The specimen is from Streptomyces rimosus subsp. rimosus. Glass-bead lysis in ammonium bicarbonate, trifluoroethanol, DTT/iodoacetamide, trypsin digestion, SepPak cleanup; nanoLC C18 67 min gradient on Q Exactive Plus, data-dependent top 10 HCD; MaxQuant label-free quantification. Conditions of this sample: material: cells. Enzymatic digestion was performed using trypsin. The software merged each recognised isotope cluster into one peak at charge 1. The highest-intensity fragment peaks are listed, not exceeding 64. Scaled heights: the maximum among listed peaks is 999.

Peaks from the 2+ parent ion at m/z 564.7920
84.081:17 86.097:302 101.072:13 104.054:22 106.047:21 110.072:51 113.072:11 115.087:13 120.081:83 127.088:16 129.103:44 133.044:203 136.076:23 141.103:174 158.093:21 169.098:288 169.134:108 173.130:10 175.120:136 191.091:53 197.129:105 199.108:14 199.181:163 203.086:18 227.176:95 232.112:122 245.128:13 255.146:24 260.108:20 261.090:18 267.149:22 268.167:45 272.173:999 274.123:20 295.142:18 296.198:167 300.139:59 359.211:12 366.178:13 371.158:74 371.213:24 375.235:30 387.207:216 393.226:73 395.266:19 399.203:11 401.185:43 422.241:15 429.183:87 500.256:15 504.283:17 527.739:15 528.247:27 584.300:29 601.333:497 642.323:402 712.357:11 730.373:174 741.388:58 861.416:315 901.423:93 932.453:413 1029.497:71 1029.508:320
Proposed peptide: VPAMEPELSR
Conf.: confident
Calculated monoisotopic mass: 1127.5645 Da; Precursor error: +4.4 ppm; Intensity explained: 42%; Cleavages seen: 8 of 9; Observed mass: 1127.569 Da; Residues the ladder does not order: L8-S9
Fragment assignments:
84.081 17 unassigned
86.097 302 imm L/I
101.072 13 unassigned
104.054 22 imm M
106.047 21 unassigned
110.072 51 unassigned
113.072 11 unassigned
115.087 13 unassigned
120.081 83 unassigned
127.088 16 unassigned
129.103 44 unassigned
133.044 203 unassigned
136.076 23 unassigned
141.103 174 unassigned
158.093 21 y1-NH3
169.098 288 unassigned
169.134 108 a2
173.130 10 unassigned
175.120 136 y1
191.091 53 unassigned
197.129 105 b2
199.108 14 unassigned
199.181 163 unassigned
203.086 18 unassigned
227.176 95 unassigned
232.112 122 unassigned
245.128 13 y2-NH3
255.146 24 unassigned
260.108 20 unassigned
261.090 18 unassigned
267.149 22 unassigned
268.167 45 b3
272.173 999 unassigned
274.123 20 unassigned
295.142 18 unassigned
296.198 167 unassigned
300.139 59 internal PAM
359.211 12 unassigned
366.178 13 unassigned
371.158 74 unassigned
371.213 24 a4
375.235 30 y3
387.207 216 unassigned
393.226 73 unassigned
395.266 19 unassigned
399.203 11 b4
401.185 43 unassigned
422.241 15 unassigned
429.183 87 internal PAME
500.256 15 a5
504.283 17 y4
527.739 15 unassigned
528.247 27 b5
584.300 29 y5-NH3
601.333 497 y5
642.323 402 unassigned
712.357 11 unassigned
730.373 174 y6
741.388 58 unassigned
861.416 315 y7
901.423 93 unassigned
932.453 413 y8
1029.497 71 unassigned
1029.508 320 y9